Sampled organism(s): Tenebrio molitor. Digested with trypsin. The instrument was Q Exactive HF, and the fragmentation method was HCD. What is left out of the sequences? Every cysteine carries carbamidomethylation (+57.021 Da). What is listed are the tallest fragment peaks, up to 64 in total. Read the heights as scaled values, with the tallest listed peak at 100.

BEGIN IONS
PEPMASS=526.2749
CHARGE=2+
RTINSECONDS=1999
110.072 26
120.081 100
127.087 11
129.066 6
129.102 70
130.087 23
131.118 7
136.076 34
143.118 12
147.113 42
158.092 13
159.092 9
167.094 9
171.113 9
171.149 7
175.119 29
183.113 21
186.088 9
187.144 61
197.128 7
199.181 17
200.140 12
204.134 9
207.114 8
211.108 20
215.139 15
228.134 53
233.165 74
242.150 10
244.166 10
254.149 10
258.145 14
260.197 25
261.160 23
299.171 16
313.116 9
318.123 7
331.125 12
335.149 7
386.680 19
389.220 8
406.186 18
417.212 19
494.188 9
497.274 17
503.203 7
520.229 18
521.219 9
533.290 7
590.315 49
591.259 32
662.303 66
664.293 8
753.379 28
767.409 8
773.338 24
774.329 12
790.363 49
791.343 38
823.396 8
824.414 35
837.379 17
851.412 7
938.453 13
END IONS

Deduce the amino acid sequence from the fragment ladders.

Precursor (2+) at m/z 526.2749: neutral mass 1050.535 Da.

y series | from C-terminus | start H2O + H+ (19.018):
y1 147.113: +128.095 = K
y2 260.197: +113.084 = L/I
y? 533.290: +273.093 = a gap (could be S + W, in either order)
y? 590.315: +57.025 = G
y? 753.379: +163.064 = Y
y? 824.414: +71.035 = A
y? 938.453: +114.039 = N
Mass difference, last y ion to MH+: 113.09 = L/I

Starting from a proton (1.007), the b series reads from the N-terminus:
b2 228.134: +227.127 = a gap (could be A + R, or L/I + N, or Q + V, in either order)
b3 299.171: +71.037 = A

These steps get as far as LNAYG(273.093 Da)LK, leaving the gaps open. Any L could be I.

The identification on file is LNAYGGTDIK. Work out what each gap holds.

GTD accounts for the 273.093 gap (calc. 273.096).
Peptide mass: 1050.535 Da (calculated).

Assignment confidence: 0.99
Matched peaks:
129.10,y1-H2O
130.09,y1-NH3
136.08,Y immonium
147.11,y1
200.14,a2
211.11,b2-NH3
228.13,b2
258.15,y5-H2O 2+
260.20,y2
299.17,b3
331.13,internal-GGTD
533.29,y5
590.32,y6
753.38,y7
824.41,y8
938.45,y9